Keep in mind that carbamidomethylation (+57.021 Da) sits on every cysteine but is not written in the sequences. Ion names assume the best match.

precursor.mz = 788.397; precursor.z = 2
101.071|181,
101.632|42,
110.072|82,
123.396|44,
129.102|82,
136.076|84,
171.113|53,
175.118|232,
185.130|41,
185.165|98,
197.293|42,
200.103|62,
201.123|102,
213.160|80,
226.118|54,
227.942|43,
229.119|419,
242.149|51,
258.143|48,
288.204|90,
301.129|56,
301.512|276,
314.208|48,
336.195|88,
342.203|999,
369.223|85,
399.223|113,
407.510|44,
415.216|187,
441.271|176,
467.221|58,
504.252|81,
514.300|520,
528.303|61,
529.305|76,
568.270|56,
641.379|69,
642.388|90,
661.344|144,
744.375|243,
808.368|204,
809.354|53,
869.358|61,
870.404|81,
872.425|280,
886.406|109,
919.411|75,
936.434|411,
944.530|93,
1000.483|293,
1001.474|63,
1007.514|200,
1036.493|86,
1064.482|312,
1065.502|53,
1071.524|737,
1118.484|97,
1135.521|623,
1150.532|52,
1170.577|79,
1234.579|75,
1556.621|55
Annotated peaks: 175.12 -> y1 +R, 288.20 -> y2 +I, 514.30 -> y4 +PE, 661.34 -> y5 +M[Oxidation], 808.37 -> y6 +M[Oxidation], 936.43 -> y7 +Q, 1064.48 -> y8 +Q, 1135.52 -> y9 +A, 568.27 -> y9++, 1234.58 -> y10 +V, 229.12 -> b2 +LD, 342.20 -> b3 +L, 441.27 -> b4 +V, 744.38 -> y6-CH4SO, 872.43 -> y7-CH4SO, 919.41 -> y7-NH3, 1000.48 -> y8-CH4SO, 1071.52 -> y9-CH4SO, 1118.48 -> y9-NH3, 201.12 -> a2, 314.21 -> a3, 171.11 -> int. VA, 185.17 -> int. LV-CO, 200.10 -> int. AQ, 213.16 -> int. LV, 399.22 -> int. DLVA, 101.07 -> imm Q
Best candidate: LDLVAQQM[Oxidation]M[Oxidation]PEIR, probability 99%
Modifications: oxidation on M8 and oxidation on M9
Intensity explained: 71%
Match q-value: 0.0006
Observed mass: 1574.779 Da

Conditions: Protease used: trypsin. Fragmentation by HCD; spectra measured on Q Exactive.